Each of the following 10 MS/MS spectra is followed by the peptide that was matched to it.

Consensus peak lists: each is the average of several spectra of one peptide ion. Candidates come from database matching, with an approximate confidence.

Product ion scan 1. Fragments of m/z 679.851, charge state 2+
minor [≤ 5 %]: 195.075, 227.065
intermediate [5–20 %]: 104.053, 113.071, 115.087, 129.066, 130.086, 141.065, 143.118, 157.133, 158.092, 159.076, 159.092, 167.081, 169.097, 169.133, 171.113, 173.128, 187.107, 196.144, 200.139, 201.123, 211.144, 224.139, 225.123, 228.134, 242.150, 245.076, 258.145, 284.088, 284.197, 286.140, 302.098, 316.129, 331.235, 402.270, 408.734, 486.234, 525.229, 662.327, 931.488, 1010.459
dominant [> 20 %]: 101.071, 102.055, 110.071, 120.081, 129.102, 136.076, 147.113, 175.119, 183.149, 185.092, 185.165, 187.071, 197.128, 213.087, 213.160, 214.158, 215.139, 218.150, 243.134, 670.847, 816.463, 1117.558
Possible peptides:
1. QLGEDPWV[+31.9898]AIAK, probability 0.99
Modified residues: dioxidation on V8
Protein: Small ribosomal subunit protein bS1 (rpsA, P0AG67)
Stretches of unproven order: Q1-L2, G3-E4, P6-V8
Fragment annotation:
  101.071 a1+
  102.055 imm E
  129.102 y1-H2O+
  130.086 y1-NH3+
  147.113 y1+
  159.092 imm W
  200.139 y2-H2O+
  201.123 y2-NH3+
  214.158 a2+
  218.150 y2+
  224.139 b2-H2O+
  225.123 b2-NH3+
  242.150 b2+
  284.088 int(GED-H2O)
  302.098 int(GED)
  331.235 y3+
  402.270 y4+
  408.734 y7++
  486.234 int(PWV[+31.9898]A)
  525.229 b5-H2O+
  670.847 parent-H2O++
  816.463 y7+
  931.488 y8+
  1010.459 b9-H2O+
  1117.558 y10+

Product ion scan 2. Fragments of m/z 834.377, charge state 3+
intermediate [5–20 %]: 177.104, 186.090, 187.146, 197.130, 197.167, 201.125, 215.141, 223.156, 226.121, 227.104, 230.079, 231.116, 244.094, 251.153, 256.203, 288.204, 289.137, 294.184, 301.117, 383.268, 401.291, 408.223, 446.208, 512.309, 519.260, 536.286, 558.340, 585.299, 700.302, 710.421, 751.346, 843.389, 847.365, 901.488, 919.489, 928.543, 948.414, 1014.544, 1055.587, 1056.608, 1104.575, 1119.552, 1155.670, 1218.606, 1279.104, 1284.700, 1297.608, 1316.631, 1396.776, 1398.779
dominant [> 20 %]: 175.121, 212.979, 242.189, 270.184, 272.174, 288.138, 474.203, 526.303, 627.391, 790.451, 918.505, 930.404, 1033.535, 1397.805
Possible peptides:
1. [+100.0160]-FM[+15.9949]GEPEFTIDNADQYPEILR, probability 0.90
Modified residues: succinylation on the N-terminus and oxidation on M2
Protein: Glycine--tRNA ligase beta subunit (glyS, P00961)
Stretches of unproven order: F1-D10, P16-E17
Fragment annotation:
  175.121 y1+
  288.204 y2+
  301.117 int(DNA)
  401.291 y3+
  512.309 y4-H2O+
  627.391 y5+
  790.451 y6+
  901.488 y7-NH3+
  918.505 y7+
  1033.535 y8+
  1104.575 y9+
  1218.606 y10+
  1316.631 y11-NH3+

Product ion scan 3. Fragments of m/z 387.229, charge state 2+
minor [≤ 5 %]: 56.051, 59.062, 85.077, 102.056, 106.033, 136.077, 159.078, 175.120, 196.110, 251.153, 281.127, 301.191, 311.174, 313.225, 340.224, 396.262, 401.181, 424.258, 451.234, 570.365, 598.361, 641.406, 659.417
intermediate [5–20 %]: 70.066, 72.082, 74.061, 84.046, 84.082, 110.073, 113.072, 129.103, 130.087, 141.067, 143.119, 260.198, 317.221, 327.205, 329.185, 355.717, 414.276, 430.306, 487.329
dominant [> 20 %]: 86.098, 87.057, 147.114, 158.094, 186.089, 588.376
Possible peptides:
1. [+57.0215]-GATGLGLK, probability 0.99
Modified residues: carbamidomethylation on the N-terminus
Protein: Large ribosomal subunit protein bL12 (rplL, P0A7K2)
Stretches of unproven order: none
Fragment annotation:
  74.061 imm T
  84.082 imm K-NH3
  86.098 imm L/I
  87.057 a1+
  129.103 y1-H2O+
  130.087 y1-NH3+
  141.067 int(TG-H2O)
  147.114 y1+
  158.094 a2+
  159.078 int(TG)
  186.089 b2+
  260.198 y2+
  317.221 y3+
  329.185 int(TGLG)
  430.306 y4+
  487.329 y5+
  570.365 y6-H2O+
  588.376 y6+
  641.406 y7-H2O+
  659.417 y7+

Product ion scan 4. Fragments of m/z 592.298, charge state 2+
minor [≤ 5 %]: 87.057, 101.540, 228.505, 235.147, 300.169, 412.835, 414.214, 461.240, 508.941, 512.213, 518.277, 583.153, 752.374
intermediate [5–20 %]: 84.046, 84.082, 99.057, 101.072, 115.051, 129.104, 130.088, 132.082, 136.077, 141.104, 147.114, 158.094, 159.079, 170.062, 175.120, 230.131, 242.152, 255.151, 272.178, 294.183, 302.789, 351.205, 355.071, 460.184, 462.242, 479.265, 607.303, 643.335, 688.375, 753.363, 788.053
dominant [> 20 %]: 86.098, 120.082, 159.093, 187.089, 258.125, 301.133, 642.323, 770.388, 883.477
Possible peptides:
1. [+43.0058]-AWIQYQGFK, probability 0.99
Modified residues: carbamylation on the N-terminus
Protein: NAD-dependent malic enzyme (maeA, P26616)
Stretches of unproven order: none
Fragment annotation:
  84.046 imm Q-NH3
  84.082 imm K-NH3
  86.098 imm L/I
  87.057 a1+
  101.072 imm Q
  115.051 b1+
  120.082 imm F
  129.104 y1-H2O+
  130.088 y1-NH3+
  136.077 imm Y
  147.114 y1+
  159.093 imm W
  242.152 int(IQ)
  272.178 int(WI-CO)
  294.183 y2+
  300.169 int(WI)
  301.133 b2+
  351.205 y3+
  414.214 b3+
  462.242 y4-NH3+
  479.265 y4+
  642.323 y5+
  643.335 y5+ iso1
  753.363 y6-NH3+
  770.388 y6+
  883.477 y7+

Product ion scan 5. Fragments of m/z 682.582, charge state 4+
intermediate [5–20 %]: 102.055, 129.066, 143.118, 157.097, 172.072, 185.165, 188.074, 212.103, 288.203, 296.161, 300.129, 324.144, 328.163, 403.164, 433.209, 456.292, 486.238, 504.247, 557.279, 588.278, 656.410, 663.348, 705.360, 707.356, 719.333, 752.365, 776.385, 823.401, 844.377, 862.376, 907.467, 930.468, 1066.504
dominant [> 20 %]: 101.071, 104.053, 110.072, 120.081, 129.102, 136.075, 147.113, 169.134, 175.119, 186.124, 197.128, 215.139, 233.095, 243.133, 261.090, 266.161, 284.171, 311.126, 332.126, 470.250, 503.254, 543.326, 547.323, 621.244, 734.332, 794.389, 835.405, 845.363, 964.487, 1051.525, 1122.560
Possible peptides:
1. MEAAGKPTDKPNLVC[+57.0215]GPVQIC[+47.9847]WHK, probability 0.90
Modified residues: carbamidomethylation on C15 and trioxidation on C21
Stretches of unproven order: M1-E2, G5-K6, P7-G16, P17-V18
Fragment annotation:
  101.071 imm Q
  102.055 imm E
  104.053 imm M
  110.072 imm H
  129.102 y1-H2O+
  147.113 y1+
  233.095 a2+
  261.090 b2+
  266.161 y2-H2O+
  284.171 y2+
  311.126 y4++
  332.126 b3+
  403.164 b4+
  470.250 y3+
  557.279 b16+++
  588.278 b6+
  621.244 y4+
  734.332 y5+
  835.405 b16++
  845.363 y6-NH3+
  862.376 y6+

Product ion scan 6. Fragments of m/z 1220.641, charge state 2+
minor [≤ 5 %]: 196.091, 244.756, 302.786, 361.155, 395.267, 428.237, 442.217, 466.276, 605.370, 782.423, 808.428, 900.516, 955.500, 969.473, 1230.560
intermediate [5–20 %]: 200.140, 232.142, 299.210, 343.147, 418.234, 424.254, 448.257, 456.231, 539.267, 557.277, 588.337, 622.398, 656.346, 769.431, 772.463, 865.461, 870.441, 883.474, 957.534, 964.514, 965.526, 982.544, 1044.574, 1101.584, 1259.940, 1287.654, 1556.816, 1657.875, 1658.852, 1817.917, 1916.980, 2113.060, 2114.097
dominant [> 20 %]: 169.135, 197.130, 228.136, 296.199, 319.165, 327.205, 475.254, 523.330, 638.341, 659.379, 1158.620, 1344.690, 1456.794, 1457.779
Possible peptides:
1. [+58.0055]-LGVPVVC[+57.0215]TVIGEGGSGGALAIGVGDK, probability 0.99
Modified residues: carboxymethylation on the N-terminus and carbamidomethylation on C7
Protein: Acetyl-coenzyme A carboxylase carboxyl transferase subunit alpha (accA, P0ABD5)
Stretches of unproven order: L1-V3, P4-V5, G17-A18, G24-K26
Fragment annotation:
  169.135 int(VP-CO)
  197.130 int(VP)
  296.199 int(VPV)
  319.165 y3+
  327.205 int(IGVG)
  343.147 int(VC[+57.0215]T-H2O)
  361.155 int(VC[+57.0215]T)
  395.267 int(VPVV)
  418.234 y4+
  456.231 int(PVVC[+57.0215])
  475.254 y5+
  557.277 int(PVVC[+57.0215]T)
  588.337 y6+
  605.370 b6-H2O+
  656.346 int(PVVC[+57.0215]TV)
  659.379 y7+
  772.463 y8+
  883.474 y10-NH3+
  900.516 y10+
  957.534 y11+
  965.526 b9-H2O+
  1044.574 y12+
  1101.584 y13+
  1158.620 y14+
  1287.654 y15+
  1344.690 y16+
  1457.779 y17+
  1556.816 y18+
  1657.875 y19+
  1658.852 y19+ iso1
  1817.917 y20+
  1916.980 y21+
  2113.060 y23+
  2114.097 y23+ iso1

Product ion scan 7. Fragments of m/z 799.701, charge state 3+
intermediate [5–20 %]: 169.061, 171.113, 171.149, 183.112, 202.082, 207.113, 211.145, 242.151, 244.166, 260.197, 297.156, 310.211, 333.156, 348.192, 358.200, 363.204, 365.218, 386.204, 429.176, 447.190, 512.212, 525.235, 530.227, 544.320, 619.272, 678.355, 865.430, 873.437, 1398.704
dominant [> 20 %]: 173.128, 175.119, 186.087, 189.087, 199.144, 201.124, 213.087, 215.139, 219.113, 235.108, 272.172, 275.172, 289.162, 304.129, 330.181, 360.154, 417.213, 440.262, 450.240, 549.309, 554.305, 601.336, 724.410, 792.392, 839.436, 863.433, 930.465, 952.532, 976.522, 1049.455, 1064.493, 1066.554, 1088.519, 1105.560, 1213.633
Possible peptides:
1. STPDFSTAENNQELANEVSCLK, probability 0.90
Modified residues: none
Protein: Uncharacterized protein YecF (yecF, P0AD07)
Stretches of unproven order: S1-T2, P3-Q12, L21-K22
Fragment annotation:
  189.087 b2+
  260.197 y2+
  304.129 int(SCL)
  360.154 int(PDF)
  363.204 y3+
  429.176 int(AENN)
  447.190 int(PDFS)
  450.240 y4+
  530.227 b5-H2O+
  549.309 y5+
  619.272 int(PDFSTA)
  678.355 y6+
  792.392 y7+
  863.433 y8+
  976.522 y9+
  1088.519 y10-NH3+
  1105.560 y10+

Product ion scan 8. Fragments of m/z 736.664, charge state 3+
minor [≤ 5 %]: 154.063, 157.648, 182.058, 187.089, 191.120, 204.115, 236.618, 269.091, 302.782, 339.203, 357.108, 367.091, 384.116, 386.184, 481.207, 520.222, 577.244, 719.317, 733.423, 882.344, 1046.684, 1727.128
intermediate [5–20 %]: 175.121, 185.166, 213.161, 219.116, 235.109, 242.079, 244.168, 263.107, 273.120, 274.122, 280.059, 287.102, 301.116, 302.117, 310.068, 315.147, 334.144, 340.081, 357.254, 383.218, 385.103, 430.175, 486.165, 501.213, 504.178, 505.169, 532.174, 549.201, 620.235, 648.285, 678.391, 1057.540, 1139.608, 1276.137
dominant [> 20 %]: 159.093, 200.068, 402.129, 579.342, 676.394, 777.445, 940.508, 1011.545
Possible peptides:
1. [+58.0055]-DNDFAFDWQAYTPPVAHR, probability 0.90
Modified residues: carboxymethylation on the N-terminus
Protein: Methionine synthase (metH, P13009)
Stretches of unproven order: D1-W8, P14-V15, A16-H17
Fragment annotation:
  159.093 imm W
  175.121 y1+
  191.120 int(FA-CO)
  219.116 int(FA)
  235.109 int(AY)
  263.107 int(DF)
  274.122 int(DW-CO)
  302.117 int(DW)
  315.147 int(WQ)
  334.144 int(DFA)
  383.218 y3+
  385.103 b3-H2O+
  386.184 int(WQA)
  430.175 int(DWQ)
  481.207 int(DFAF)
  501.213 int(DWQA)
  520.222 int(AFDW)
  532.174 b4-H2O+
  577.244 int(FDWQ)
  579.342 y5+
  676.394 y6+
  777.445 y7+
  940.508 y8+
  1011.545 y9+
  1139.608 y10+

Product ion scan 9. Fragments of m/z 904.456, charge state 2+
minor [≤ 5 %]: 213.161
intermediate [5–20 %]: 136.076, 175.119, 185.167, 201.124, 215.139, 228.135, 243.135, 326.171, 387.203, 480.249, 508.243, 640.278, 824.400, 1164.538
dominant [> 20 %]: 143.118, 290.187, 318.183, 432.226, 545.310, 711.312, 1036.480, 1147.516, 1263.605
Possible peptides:
1. [+57.0215]-LFNLVQPDIAC[+57.0215]FGEK, probability 0.99
Modified residues: carbamidomethylation on the N-terminus and carbamidomethylation on C11
Protein: Pantothenate synthetase (panC, P31663)
Stretches of unproven order: L1-F2, P7-D8, F12-K15
Fragment annotation:
  143.118 a1+
  185.167 int(LV-CO)
  213.161 int(LV)
  228.135 int(NL)
  290.187 a2+
  318.183 b2+
  326.171 int(PDI)
  432.226 b3+
  480.249 y4+
  545.310 b4+
  640.278 y5+
  711.312 y6+
  824.400 y7+
  1036.480 y9+
  1147.516 y10-NH3+
  1164.538 y10+
  1263.605 y11+

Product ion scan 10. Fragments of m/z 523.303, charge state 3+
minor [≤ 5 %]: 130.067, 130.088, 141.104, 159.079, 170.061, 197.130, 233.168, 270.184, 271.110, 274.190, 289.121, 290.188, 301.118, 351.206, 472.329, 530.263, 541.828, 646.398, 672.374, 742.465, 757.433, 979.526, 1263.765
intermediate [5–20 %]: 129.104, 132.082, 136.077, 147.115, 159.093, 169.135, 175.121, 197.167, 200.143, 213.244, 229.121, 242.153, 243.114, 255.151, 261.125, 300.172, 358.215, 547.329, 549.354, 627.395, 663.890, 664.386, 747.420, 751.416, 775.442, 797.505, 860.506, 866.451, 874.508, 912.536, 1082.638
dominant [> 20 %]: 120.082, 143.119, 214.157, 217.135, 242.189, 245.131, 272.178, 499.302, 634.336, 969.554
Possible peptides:
1. [+57.0215]-ALPFIGDGLKPVQR, probability 0.99
Modified residues: carbamidomethylation on the N-terminus
Protein: DNA topoisomerase 4 subunit A (parC, P0AFI2)
Stretches of unproven order: A1-L2, P3-F4, G8-L9, P11-Q13
Fragment annotation:
  120.082 imm F
  175.121 y1+
  214.157 a2+
  242.153 b2+
  358.215 int(LPF)
  499.302 y4+
  530.263 int(PFIGD)
  541.828 y10++
  627.395 y5+
  663.890 y12++
  664.386 y12++ iso1
  797.505 y7+
  912.536 y8+
  969.554 y9+
  1082.638 y10+

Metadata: Source organism: Escherichia coli. The fragments were produced by HCD.